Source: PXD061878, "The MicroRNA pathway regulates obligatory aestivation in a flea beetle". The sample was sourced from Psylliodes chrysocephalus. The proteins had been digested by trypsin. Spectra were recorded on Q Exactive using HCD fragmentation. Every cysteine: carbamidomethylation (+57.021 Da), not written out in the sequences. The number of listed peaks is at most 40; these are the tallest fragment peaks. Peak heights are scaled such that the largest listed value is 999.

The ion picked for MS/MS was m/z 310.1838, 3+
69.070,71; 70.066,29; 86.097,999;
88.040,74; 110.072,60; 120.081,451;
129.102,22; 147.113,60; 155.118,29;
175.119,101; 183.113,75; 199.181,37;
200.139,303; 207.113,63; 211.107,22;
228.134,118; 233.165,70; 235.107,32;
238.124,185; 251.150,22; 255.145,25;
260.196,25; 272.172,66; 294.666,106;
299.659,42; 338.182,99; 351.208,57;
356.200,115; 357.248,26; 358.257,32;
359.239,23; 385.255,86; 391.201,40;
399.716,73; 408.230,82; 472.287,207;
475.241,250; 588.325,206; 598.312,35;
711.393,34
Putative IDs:
1. INLLHYR - firm, 99%
Mods: none | Mass error: +0.6 ppm | Backbone bonds with an ion: 6 of 6 | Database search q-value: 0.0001 | Protein: Vitellogenin (PSYICH_LOCUS4159, A0A9P0GA57) | Protein positions: 1049-1055 | Organism: Psylliodes chrysocephalus | Measured neutral mass: 927.530 Da | Residues the ladder does not order: none
Peak identities: 86.097 = immonium L/I, 110.072 = immonium H, 175.119 = y1, 200.139 = a2, 211.107 = b2-NH3, 228.134 = b2, 238.124 = y3²⁺, 251.150 = int(LH), 294.666 = y4²⁺, 338.182 = y2, 351.208 = y5²⁺, 399.716 = y6-NH3²⁺, 408.230 = y6²⁺, 475.241 = y3, 588.325 = y4